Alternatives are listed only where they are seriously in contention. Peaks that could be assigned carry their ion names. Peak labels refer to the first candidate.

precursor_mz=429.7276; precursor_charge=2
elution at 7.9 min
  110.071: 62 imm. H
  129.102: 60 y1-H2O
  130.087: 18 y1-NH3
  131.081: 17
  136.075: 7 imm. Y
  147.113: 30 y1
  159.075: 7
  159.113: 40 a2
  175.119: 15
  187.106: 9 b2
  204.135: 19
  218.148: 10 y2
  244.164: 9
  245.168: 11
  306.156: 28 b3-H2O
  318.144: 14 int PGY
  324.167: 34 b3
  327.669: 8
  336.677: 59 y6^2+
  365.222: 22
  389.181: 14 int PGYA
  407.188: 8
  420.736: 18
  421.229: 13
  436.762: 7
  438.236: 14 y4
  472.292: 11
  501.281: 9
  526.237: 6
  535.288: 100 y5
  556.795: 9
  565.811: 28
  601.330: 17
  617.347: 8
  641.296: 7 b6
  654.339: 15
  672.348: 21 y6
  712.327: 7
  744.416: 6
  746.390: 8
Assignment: SVHPGYAK
Confidence: confident
Chemical formula: C39H59N11O11
Theoretical neutral mass: 857.4396 Da
Precursor error: +1.3 ppm
Bond coverage: 5 of 7
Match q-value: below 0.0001
Protein: Peptidase T (pepT, F0RG00)
Protein positions: 223-230
Precursor neutral mass: 857.441 Da

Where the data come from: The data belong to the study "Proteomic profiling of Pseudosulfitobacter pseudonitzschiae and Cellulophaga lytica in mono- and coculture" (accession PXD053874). The study's record names Cellulophaga lytica and Pseudosulfitobacter pseudonitzschiae. Recorded for this sample: material: cells from agar colonies; medium: RMAR agar (1.2% agar). Protease for the digest: trypsin. Measured on Orbitrap Exploris 480 (HCD).